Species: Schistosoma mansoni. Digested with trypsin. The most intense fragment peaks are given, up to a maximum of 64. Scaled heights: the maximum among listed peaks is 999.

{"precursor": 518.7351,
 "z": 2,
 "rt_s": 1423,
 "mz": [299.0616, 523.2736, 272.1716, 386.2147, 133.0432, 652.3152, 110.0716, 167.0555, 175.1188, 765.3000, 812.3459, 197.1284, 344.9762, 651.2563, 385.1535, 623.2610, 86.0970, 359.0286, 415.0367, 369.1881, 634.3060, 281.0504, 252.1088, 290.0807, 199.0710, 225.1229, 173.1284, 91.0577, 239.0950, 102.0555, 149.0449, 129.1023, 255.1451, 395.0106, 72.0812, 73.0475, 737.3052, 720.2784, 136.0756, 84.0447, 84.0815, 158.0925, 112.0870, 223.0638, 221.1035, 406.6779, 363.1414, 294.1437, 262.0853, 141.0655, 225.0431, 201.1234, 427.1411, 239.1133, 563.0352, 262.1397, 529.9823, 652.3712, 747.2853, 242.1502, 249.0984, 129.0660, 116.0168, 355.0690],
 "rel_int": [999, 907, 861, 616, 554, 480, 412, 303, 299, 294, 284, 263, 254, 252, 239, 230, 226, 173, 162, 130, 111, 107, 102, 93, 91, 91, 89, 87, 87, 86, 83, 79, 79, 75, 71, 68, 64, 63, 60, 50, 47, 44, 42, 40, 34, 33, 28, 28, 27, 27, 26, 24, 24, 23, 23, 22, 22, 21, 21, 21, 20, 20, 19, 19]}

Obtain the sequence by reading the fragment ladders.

The precursor ion at m/z 518.7351 carries charge 2+, so its neutral mass is 1035.456 Da.

The y ions, taken from the C-terminus, build up from water plus a proton (19.018):
y1 175.1188: +156.1010 = R
y2 272.1716: +97.0528 = P
y3 386.2147: +114.0431 = N
y4 523.2736: +137.0589 = H
y5 652.3152: +129.0416 = E
y6 812.3459: +160.0307 = C(+57.02)
Gap from the last y ion to MH+: 224.12 = unidentified residues

Reading from the N-terminal end, the b series starts at a proton (1.007):
b ion 225.1229: +224.1156 = unidentified residues
b ion 385.1535: +160.0306 = C(+57.02)
b ion 651.2563: +266.1028 = a gap consistent with E + H
b ion 765.3000: +114.0437 = N
From the final b ion to the full peptide (MH+, water subtracted): 253.15 = a gap consistent with P + R

These singly charged ions give only part of the sequence: <224.1156>C[Carbamidomethyl]EHNPR.

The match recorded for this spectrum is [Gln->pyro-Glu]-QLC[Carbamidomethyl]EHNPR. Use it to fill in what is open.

[Gln->pyro-Glu]-QL weighs 224.116, for the gap of 224.1156.
Total: 1035.456 Da calculated, 1035.456 Da from the precursor.

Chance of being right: 0.99
Fragment assignments: 523.2736 = y4 | 272.1716 = y2 | 386.2147 = y3 | 133.0432 = C(cam) immonium | 652.3152 = y5 | 110.0716 = H immonium | 175.1188 = y1 | 765.3000 = b6 | 812.3459 = y6 | 197.1284 = a2 | 651.2563 = b5 | 385.1535 = b3 | 623.2610 = a5 | 86.0970 = L/I immonium | 369.1881 = y3-NH3 | 634.3060 = y5-H2O | 252.1088 = int. HN | 290.0807 = int. C[Carbamidomethyl]E | 225.1229 = b2 | 102.0555 = E immonium | 255.1451 = y2-NH3 | 737.3052 = a6 | 84.0447 = a1 | 158.0925 = y1-NH3 | 112.0870 = R-NH3 immonium | 406.6779 = y6++ | 262.0853 = int. C[Carbamidomethyl]E-CO | 427.1411 = int. C[Carbamidomethyl]EH | 262.1397 = y4++ | 747.2853 = b6-H2O